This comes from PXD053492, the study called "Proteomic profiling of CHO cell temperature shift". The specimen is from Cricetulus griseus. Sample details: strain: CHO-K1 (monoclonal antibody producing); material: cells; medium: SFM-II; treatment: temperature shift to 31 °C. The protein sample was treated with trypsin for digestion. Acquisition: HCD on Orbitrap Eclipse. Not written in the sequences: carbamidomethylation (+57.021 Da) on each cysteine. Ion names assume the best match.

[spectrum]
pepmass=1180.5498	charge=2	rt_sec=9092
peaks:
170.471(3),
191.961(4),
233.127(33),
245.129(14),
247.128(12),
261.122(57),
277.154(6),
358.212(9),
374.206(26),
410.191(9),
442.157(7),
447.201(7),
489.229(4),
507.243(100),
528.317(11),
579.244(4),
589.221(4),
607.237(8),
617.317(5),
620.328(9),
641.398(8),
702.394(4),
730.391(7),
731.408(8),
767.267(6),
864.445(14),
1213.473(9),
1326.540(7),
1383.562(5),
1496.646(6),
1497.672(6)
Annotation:
247.128 y2 +LD
410.191 y3 +Y
507.243 y4 +P
620.328 y5 +I
864.445 y7 +PF
607.237 b5
767.267 b6 +C
1326.540 b10
1383.562 b11 +G
1496.646 b12 +L
489.229 y4-H2O
442.157 b4-H2O
589.221 b5-H2O
233.127 internal PY-CO
245.129 internal PF
261.122 internal PY
277.154 internal YI
358.212 internal LPF
374.206 internal IPY
447.201 internal PWY
730.391 internal PWYIGL
731.408 internal PFIPYL
Putative peptide: EQSDFCPWYIGLPFIPYLD
Chance of being right: 99%
Other candidates: nothing close
Mass error: -0.9 ppm | Share of listed intensity explained: 87% | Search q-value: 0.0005 | Source protein: G1 to S phase transition 1 (Gspt1, A0A8C2QF63) | Position in protein: 405-423 | Protein's organism: Cricetulus griseus